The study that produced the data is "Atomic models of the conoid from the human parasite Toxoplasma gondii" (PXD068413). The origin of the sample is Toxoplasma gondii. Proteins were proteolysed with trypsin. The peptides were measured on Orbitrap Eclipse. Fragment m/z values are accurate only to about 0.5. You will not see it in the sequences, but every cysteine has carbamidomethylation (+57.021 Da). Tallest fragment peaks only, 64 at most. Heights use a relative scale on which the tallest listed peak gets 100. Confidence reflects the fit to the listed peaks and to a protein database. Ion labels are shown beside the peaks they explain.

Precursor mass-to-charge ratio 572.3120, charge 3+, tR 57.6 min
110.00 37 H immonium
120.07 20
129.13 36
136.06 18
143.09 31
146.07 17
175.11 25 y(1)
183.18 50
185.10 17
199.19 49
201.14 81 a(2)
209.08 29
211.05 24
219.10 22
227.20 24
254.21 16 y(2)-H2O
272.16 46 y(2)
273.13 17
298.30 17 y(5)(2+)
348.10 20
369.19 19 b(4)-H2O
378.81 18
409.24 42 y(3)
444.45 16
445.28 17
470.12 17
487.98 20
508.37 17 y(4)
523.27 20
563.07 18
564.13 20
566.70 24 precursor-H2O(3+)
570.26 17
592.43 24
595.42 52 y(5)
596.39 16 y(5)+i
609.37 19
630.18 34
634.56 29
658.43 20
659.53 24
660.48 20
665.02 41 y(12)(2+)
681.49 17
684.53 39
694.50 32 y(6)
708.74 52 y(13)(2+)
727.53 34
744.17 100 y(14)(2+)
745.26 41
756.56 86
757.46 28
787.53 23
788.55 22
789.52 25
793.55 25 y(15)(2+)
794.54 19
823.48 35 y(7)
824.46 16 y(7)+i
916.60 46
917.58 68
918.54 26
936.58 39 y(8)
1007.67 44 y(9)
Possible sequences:
1. EVASLAHALEVSVHPR: 0.99
Modified residues: none
Calculated mass: 1713.9162 Da
Intensity explained: 40%
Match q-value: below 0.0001
Protein match: Uncharacterized protein (TGME49_247050, S8EV82)
Protein positions: 1907-1922
Organism: Toxoplasma gondii
Observed mass: 1713.914 Da
Stretches of unproven order: L5-H7